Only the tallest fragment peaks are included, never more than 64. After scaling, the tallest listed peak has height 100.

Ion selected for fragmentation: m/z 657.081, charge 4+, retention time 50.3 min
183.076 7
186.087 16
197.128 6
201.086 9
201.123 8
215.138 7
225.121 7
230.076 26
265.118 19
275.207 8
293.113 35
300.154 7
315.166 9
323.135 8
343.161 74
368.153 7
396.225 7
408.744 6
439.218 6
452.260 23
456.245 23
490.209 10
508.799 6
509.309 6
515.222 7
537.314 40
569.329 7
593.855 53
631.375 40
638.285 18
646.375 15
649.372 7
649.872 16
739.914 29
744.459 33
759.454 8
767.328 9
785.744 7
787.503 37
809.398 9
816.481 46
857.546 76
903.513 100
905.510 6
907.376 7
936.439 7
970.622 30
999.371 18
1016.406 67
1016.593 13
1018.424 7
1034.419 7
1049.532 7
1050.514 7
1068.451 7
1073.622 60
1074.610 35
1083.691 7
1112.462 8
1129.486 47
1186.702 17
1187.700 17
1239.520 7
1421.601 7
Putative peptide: EAANFDRDDIYELGLSGLEELKK (prob. 0.99)
PTMs: none
Formula: C115H181N29O41
Monoisotopic mass: 2624.2970 Da
Observed mass: 2624.295 Da
Peak assignments:
b2-H2O 183.076
internal AN 186.087
b2 201.086
internal LS 201.123
internal YE-CO 265.118
y2 275.207
internal YE 293.113
internal ELG 300.154
internal GLSG 315.166
b4-H2O 368.153
y7^2 408.744
y8^2 452.260
y9^2 508.799
b5-H2O 515.222
y10^2 537.314
y11^2 593.855
y5 646.375
y12-H2O^2 649.372
y13^2 739.914
y6 759.454
y7 816.481
y8 903.513
b9-H2O 1016.406
y9 1016.593
b9 1034.419
y10 1073.622
b10-H2O 1129.486
y11 1186.702
y11+i 1187.700
b12-H2O 1421.601

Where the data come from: The origin of the sample is Nezara viridula. The sample: material: salivary glands; sex and stage: mature female; extract: soluble protein extract, trypsin digest. The enzyme used for digestion was trypsin. Instrument used: Q Exactive Plus.